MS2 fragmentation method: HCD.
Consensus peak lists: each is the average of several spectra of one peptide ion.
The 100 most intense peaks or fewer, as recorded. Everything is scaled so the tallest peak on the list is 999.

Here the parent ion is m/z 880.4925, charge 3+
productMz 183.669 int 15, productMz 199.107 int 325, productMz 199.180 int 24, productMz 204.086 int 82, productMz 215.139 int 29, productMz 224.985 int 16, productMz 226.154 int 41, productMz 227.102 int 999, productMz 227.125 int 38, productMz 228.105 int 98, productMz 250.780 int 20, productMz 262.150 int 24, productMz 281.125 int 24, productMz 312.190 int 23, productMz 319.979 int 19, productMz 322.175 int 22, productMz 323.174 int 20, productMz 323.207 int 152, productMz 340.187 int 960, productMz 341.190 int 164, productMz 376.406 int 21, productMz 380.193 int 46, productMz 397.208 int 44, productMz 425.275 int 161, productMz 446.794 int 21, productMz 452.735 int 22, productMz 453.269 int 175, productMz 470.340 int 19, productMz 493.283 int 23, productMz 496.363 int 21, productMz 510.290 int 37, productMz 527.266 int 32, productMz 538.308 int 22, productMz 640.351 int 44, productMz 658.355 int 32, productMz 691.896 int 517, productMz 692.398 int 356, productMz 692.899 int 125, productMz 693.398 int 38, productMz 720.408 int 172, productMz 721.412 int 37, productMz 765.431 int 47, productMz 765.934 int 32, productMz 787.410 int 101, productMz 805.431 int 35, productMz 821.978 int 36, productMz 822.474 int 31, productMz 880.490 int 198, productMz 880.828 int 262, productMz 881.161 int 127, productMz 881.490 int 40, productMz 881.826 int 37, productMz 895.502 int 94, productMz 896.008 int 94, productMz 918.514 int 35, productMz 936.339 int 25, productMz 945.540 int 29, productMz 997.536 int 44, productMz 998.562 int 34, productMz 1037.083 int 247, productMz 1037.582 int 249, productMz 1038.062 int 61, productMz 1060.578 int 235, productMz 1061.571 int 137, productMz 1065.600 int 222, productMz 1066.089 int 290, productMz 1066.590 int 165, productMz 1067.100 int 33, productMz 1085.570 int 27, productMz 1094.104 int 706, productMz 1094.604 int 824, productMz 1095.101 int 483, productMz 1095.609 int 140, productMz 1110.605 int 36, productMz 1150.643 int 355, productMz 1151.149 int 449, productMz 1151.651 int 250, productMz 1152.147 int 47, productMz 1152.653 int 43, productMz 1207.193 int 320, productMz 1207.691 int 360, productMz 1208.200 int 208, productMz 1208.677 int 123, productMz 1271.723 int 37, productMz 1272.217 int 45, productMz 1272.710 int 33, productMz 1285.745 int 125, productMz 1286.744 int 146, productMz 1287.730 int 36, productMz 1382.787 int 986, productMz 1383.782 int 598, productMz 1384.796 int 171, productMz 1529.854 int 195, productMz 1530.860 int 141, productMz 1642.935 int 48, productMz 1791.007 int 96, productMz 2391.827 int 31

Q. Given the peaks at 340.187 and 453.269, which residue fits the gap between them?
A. The match is leucine or isoleucine (L/I): gap 113.082, residue mass 113.084.

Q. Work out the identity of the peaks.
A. a2 (199.107); int(TL) (215.139); int(PK) (226.154); b2 (227.102); b2 iso1 (228.105); y2 (262.150); a3 (312.190); b3-H2O (322.175); int(PPK) (323.207); b3 (340.187); b3 iso1 (341.190); a4 (425.275); b4 (453.269); b5 (510.290); y12++ (691.896); y12++ iso1 (692.398); y12++ iso2 (692.899); y12++ iso3 (693.398); y6 (720.408); y6 iso1 (721.412); y13++ (765.431); y13++ iso1 (765.934); y14++ (821.978); y14++ iso1 (822.474); precursor+++ (880.490); precursor+++ iso1 (880.828); precursor+++ iso2 (881.161); precursor+++ iso3 (881.490); y15++ (895.502); y15++ iso1 (896.008); b10 (997.536); y18++ (1037.083); y18++ iso1 (1037.582); y9 (1060.578); y9 iso1 (1061.571); y19++ (1065.600); y19++ iso1 (1066.089); y19++ iso2 (1066.590); y19++ iso3 (1067.100); y20++ (1094.104); y20++ iso1 (1094.604); y20++ iso2 (1095.101); y20++ iso3 (1095.609); b11 (1110.605); y21++ (1150.643); y21++ iso1 (1151.149); y21++ iso2 (1151.651); y21++ iso3 (1152.147); y22++ (1207.193); y22++ iso1 (1207.691); y22++ iso2 (1208.200); y23++ (1271.723); y23++ iso1 (1272.217); y23++ iso2 (1272.710); y11 (1285.745); y11 iso1 (1286.744); y11 iso2 (1287.730); y12 (1382.787); y12 iso1 (1383.782); y12 iso2 (1384.796); y13 (1529.854); y13 iso1 (1530.860); y14 (1642.935)

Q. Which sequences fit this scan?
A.
* PELLGGPSVFLFPPKPKDTLMISR [secure, 99%]

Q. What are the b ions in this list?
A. b2, b3, b4, b5, b10 and b11.